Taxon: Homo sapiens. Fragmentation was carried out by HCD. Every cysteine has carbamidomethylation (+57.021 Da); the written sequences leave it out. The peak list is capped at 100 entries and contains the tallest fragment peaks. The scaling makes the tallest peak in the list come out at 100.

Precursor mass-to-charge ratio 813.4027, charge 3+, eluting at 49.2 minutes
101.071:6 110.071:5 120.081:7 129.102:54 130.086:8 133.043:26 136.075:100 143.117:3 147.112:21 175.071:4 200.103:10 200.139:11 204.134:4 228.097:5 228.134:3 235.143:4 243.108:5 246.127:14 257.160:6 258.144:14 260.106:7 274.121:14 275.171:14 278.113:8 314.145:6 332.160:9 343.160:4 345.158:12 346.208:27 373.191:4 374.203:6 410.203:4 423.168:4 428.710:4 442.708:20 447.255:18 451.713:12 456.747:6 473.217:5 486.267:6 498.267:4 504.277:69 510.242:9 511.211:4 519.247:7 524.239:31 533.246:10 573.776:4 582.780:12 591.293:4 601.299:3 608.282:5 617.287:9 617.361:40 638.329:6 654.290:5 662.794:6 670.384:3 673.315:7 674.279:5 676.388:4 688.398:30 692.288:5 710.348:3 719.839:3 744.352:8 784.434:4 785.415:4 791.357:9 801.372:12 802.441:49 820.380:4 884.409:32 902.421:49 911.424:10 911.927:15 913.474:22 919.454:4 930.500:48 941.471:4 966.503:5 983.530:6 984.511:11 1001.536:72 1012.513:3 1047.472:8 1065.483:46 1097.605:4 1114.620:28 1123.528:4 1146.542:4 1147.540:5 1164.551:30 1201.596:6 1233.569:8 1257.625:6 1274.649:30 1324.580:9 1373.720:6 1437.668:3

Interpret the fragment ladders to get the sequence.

The 3+ precursor at m/z 813.4027 corresponds to a neutral mass of 2437.186 Da.

For the y series, read from the C-terminus and start from water plus a proton (19.018):
y1 147.112: +128.094 = K
y2 275.171: +128.059 = Q
y3 346.208: +71.037 = A
y4 447.255: +101.047 = T
y5 504.277: +57.022 = G
y6 617.361: +113.084 = L/I
y7 688.398: +71.037 = A
y8 802.441: +114.043 = N
y9 930.500: +128.059 = Q
y10 1001.536: +71.036 = A
y11 1114.620: +113.084 = L/I
y12 1274.649: +160.029 = C(+57.02)
y13 1373.720: +99.071 = V
Delta (MH+ - last y): 1064.47 = an unresolved gap

For the b series, read from the N-terminus and start from a proton (1.007):
b2 175.071: +174.064 = a gap consistent with S + S
b4 374.203: +199.132 = a gap consistent with A + K
b? 673.315: +299.112 = an unresolved gap
b? 744.352: +71.037 = A
b? 801.372: +57.020 = G
b? 902.421: +101.049 = T
b? 1065.483: +163.062 = Y
b? 1164.551: +99.068 = V
b? 1324.580: +160.029 = C(+57.02)
b? 1437.668: +113.088 = L/I

Partial sequence: {174.064}{199.132}{299.112}AGTYVCLAQNALGTAQK. Any L could be I.

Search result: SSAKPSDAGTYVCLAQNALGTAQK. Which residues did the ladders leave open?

SS weighs 174.064, for the gap of 174.064.
AK weighs 199.132, for the gap of 199.132.
PSD weighs 299.112, for the gap of 299.112.
Its calculated mass is 2437.191 Da, and the precursor gives 2437.186.

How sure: 99%
Assigned peaks: Y immonium 136.075 | y10 1001.536 | y5 504.277 | y1-H2O 129.102 | b10 902.421 | y8 802.441 | y9 930.500 | b11 1065.483 | y6 617.361 | b10-H2O 884.409 | b11-H2O(2+) 524.239 | y12 1274.649 | y7 688.398 | b12 1164.551 | y11 1114.620 | y3 346.208 | C(cam) immonium 133.043 | y9-NH3 913.474 | y1 147.112 | b10-H2O(2+) 442.708 | y4 447.255 | b18(2+) M+1 911.927 | int(CL-CO) 246.127 | y2-NH3 258.144 | y2 275.171 | int(CL) 274.121 | b12(2+) 582.780 | b9 801.372 | b10(2+) 451.713 | int(CLA) 345.158 | int(AK) 200.139 | y10-NH3 984.511 | int(AQ) 200.103 | b11(2+) 533.246 | b18(2+) 911.424 | b13 1324.580 | y1-NH3 130.086 | b8 744.352 | b11-H2O 1047.472 | b7 673.315 | int(VC) 260.106 | int(AQN) 314.145 | y12-NH3 1257.625 | b4 374.203 | y13 1373.720 | y9-H2O(2+) 456.747 | Q immonium 101.071 | y5-H2O 486.267 | b13(2+) 662.794 | y10-H2O 983.530 | y2-H2O 257.160 | int(QN) 243.108 | b3-H2O 228.097 | int(CLAQ) 473.217 | y8-NH3 785.415 | int(VCL) 373.191 | b12-H2O(2+) 573.776 | int(YVC) 423.168 | b2 175.071 | y8-H2O 784.434 | b23(2+) 1146.542 | y7-H2O 670.384 | b14 1437.668